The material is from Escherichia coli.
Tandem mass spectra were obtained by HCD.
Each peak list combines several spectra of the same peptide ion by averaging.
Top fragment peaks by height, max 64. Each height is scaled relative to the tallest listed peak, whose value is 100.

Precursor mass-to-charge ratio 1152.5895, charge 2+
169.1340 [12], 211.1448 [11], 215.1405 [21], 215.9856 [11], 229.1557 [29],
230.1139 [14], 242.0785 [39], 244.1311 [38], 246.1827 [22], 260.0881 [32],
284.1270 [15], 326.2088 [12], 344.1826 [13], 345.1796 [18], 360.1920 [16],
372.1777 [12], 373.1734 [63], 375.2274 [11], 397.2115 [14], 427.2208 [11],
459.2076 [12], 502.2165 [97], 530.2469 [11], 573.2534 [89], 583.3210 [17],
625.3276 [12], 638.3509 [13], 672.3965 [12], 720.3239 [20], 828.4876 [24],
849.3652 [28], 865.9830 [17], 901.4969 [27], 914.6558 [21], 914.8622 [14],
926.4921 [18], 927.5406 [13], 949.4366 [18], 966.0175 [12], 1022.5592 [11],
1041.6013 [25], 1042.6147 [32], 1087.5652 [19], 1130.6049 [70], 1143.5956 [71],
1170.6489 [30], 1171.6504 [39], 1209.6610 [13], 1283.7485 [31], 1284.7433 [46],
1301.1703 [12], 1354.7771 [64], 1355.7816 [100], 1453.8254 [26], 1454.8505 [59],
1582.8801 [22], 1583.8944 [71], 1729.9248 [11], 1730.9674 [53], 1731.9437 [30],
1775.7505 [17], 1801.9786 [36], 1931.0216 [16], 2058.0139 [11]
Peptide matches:
* SELEAF(no2)EVALENVRPTVEVK (very strong, 99%)
PTMs: nitration on F6
Formula: C100H162N26O36
Theoretical neutral mass: 2303.1645 Da
Explained intensity: 36%
Backbone bonds with an ion: 13 of 19
Organism: Escherichia coli
Order not shown by the fragments: S1-E4, P15-V17, V19-K20
Peak annotations: 1355.78 y12 iso1, 1143.60 p-H2O^2, 1354.78 y12, 1284.74 y11 iso1, 1171.65 y10 iso1, 1042.61 y9 iso1, 1283.75 y11, 1170.65 y10, 229.16 y2-NH3, 1453.83 y13, 1041.60 y9, 828.49 y7, 246.18 y2, 1582.88 y14, 927.54 y8, 672.40 y6, 459.21 b4, 372.18 internal-ELE, 427.22 internal-PTVE, 530.25 b5, 375.23 y3